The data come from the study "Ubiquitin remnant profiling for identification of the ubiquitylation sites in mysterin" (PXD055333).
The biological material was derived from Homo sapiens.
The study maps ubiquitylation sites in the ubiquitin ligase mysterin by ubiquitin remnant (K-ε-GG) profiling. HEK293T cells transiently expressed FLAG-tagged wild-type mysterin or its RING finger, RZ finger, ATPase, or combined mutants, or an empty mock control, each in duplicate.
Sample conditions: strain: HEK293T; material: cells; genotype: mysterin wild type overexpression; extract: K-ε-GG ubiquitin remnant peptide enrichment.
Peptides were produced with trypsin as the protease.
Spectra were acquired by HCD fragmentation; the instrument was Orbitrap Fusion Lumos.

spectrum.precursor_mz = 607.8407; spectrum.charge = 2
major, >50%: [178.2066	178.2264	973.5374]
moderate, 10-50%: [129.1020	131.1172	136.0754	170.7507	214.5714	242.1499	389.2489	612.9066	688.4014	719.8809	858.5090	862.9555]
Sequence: IQDGLGELK(+114.04)K
Chance of being right: 0.85
Elemental formula: C52H91N15O18 | Monoisotopic mass: 1213.6667 Da | Backbone bonds with an ion: 4 of 9 | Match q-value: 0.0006 | Source protein: Cullin-1 (CUL1, Q13616) | Neutral mass: 1213.667 Da | Order taken from the database: I1-Q2, G4-L5, G6-L8, K9-K10
Matched peaks:
y8: 973.5374
y5: 688.4014
b2: 242.1499
y1-H2O: 129.1020
y7: 858.5090
y2: 389.2489